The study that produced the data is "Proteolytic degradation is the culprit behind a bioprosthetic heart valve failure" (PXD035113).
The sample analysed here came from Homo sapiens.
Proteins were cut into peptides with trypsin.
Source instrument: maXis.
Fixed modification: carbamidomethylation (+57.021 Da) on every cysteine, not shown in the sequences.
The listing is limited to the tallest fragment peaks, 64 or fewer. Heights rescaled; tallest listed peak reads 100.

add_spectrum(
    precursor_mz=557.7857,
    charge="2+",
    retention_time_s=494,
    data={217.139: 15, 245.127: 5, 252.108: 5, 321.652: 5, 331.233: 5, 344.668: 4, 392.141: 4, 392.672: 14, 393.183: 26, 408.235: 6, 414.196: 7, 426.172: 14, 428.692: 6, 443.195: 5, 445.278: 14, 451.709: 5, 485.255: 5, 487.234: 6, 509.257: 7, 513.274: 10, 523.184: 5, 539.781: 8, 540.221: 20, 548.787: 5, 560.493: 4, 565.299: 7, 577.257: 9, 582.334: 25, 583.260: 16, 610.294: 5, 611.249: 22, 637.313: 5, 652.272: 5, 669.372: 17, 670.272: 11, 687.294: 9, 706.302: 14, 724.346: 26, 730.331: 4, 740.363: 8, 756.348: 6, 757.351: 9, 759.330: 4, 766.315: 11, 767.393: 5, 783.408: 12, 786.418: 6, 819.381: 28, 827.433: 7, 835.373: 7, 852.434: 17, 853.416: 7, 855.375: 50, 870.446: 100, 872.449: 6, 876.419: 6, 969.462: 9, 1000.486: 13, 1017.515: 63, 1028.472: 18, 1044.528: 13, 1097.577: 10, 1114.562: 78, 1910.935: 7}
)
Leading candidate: PFSNSHNALK, 99%
Mods: none | Precursor mass error: +0.1 ppm | Explained intensity: 53% | Bonds covered: 8 of 9 | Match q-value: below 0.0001
Peak labels: 245.13 b2 | 252.11 internal-HN | 331.23 y3 | 392.67 b7++ | 426.17 internal-SNSH | 445.28 y4 | 509.26 y9++ | 548.79 p-H2O++ | 565.30 y5-NH3 | 582.33 y5 | 652.27 b6-H2O | 669.37 y6 | 766.32 b7-H2O | 783.41 y7 | 852.43 y8-H2O | 853.42 y8-NH3 | 855.38 b8 | 870.45 y8 | 1000.49 y9-NH3 | 1017.52 y9 | 1114.56 p